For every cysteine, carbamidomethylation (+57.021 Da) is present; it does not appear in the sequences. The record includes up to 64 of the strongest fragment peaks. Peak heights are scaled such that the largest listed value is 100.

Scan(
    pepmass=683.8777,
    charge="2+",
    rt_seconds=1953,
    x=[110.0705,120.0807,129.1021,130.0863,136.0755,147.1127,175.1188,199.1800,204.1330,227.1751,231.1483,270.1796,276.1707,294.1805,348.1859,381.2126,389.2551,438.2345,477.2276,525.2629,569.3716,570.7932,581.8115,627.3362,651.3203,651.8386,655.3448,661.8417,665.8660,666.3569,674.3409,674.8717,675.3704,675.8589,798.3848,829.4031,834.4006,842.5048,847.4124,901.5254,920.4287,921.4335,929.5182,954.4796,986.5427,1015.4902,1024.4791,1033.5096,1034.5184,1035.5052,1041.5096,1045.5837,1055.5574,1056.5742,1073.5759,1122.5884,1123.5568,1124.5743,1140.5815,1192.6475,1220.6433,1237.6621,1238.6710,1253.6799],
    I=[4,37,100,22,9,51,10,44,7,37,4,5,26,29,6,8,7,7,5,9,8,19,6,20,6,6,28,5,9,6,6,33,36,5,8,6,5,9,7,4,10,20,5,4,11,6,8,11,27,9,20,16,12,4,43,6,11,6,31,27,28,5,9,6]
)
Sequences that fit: {"LLVSRLCSGSFK": "99%"}
PTMs: only the fixed ones
Intensity explained: 72%
Bond coverage: 10 of 11
Precursor neutral mass: 1365.741 Da
Order taken from the database: L6-C7
Ions assigned: 129.1021 y1-H2O, 147.1127 y1, 199.1800 a2, 1073.5759 b10, 227.1751 b2, 120.0807 immonium F, 675.3704 parent-NH3(2+), 674.8717 parent-H2O(2+), 1140.5815 y10, 294.1805 y2, 1220.6433 b11, 1192.6475 a11, 276.1707 y2-H2O, 130.0863 y1-NH3, 627.3362 y11(2+), 1041.5096 y9, 570.7932 y10(2+), 1045.5837 a10, 1055.5574 b10-H2O, 986.5427 b9, 1123.5568 y10-NH3, 525.2629 y5, 1024.4791 y9-NH3, 569.3716 b5, 381.2126 y3, 798.3848 y7, 438.2345 y4, 929.5182 b8, 954.4796 y8, 901.5254 a8

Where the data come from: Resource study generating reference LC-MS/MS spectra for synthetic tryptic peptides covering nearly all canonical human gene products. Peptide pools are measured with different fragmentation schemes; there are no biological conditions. Sample conditions: run type: standard. Fragmentation mode: HCD. The peptides are synthetic standards.